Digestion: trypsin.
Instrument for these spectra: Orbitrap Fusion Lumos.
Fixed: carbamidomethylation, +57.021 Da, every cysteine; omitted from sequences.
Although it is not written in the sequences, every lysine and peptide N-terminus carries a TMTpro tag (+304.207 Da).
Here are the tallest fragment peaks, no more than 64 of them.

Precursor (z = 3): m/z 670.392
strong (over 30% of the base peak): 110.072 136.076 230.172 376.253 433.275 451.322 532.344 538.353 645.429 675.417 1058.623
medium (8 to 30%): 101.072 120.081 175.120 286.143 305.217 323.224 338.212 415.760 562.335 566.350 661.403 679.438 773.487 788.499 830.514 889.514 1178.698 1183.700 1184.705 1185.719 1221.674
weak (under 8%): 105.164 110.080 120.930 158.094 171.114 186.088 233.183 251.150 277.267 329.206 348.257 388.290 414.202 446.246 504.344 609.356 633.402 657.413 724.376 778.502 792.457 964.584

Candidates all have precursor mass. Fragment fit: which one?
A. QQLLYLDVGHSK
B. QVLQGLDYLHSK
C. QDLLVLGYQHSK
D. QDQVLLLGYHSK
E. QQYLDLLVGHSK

Chosen: B (QVLQGLDYLHSK).

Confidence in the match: 0.90
Peaks accounted for:
451.322: y1
538.353: y2
675.417: y3
338.212: y3++
788.499: y4
433.275: b1
532.344: b2
645.429: b3
773.487: b4
830.514: b5
1058.623: b7
329.206: y3-H2O++
504.344: a2
158.094: int. QG-CO
171.114: int. GL
186.088: int. QG
251.150: int. LH
286.143: int. GLD
414.202: int. QGLD
101.072: imm. Q
110.072: imm. H
136.076: imm. Y
305.217: tag ion